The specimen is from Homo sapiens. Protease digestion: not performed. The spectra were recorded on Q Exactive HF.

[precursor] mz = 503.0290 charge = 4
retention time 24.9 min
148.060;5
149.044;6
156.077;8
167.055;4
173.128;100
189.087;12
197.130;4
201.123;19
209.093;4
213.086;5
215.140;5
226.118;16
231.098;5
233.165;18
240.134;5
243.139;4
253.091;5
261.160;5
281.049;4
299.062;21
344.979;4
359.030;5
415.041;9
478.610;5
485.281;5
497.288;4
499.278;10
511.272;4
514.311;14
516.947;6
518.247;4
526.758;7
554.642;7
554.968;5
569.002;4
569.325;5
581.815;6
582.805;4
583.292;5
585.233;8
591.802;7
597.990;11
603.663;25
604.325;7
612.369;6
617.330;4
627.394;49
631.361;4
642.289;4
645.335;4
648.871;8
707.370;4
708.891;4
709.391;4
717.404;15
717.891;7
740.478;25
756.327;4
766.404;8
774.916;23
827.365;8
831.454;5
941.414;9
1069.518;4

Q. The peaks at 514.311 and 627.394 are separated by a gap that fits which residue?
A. A residue mass of 113.084, that of leucine or isoleucine (L/I), matches the observed gap of 113.083.

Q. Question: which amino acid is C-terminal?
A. Lysine (K).

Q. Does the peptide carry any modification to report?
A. Nope.

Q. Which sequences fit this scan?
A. TVFLDHENANKILNRPK (0.99)

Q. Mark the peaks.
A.
173.128	a2
201.123	b2
233.165	int(FL-CO)
253.091	int(DH)
261.160	int(FL)
478.610	y12 3+
497.288	y4-NH3
514.311	y4
516.947	y13 3+
554.642	y14 3+
603.663	y15 3+
627.394	y5
648.871	y11 2+
708.891	y12-NH3 2+
709.391	y12-NH3 2+ iso1
717.404	y12 2+
740.478	y6
766.404	y13-NH3 2+
774.916	y13 2+
831.454	y14 2+

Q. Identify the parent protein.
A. Coagulation factor IX (F9, P00740), residues 29 to 45.

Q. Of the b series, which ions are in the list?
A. b2.